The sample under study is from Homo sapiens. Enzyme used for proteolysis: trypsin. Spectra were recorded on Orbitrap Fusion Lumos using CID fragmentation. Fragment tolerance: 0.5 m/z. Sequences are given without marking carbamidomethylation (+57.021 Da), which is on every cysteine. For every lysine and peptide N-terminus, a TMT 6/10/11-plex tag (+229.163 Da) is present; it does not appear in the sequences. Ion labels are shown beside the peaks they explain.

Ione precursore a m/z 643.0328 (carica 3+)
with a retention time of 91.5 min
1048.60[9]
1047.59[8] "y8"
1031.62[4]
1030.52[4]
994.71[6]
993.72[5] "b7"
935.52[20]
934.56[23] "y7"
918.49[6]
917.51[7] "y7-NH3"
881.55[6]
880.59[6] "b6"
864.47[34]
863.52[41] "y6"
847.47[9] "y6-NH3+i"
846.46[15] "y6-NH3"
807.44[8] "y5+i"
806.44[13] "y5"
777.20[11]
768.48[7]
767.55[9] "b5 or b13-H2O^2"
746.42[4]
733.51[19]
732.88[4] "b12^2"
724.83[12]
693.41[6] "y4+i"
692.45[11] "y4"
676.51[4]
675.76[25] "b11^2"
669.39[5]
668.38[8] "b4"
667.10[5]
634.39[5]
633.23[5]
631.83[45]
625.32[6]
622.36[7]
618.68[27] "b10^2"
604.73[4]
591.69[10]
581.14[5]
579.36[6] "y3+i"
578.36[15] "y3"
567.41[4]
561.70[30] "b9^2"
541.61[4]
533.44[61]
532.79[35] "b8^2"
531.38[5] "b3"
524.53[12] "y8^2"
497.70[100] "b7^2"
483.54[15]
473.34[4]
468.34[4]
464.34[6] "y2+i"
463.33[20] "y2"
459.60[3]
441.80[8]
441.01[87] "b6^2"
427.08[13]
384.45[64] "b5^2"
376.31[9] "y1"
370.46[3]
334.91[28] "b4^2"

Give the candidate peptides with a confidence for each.
* LGMHVIIAGNNDSK | 0.99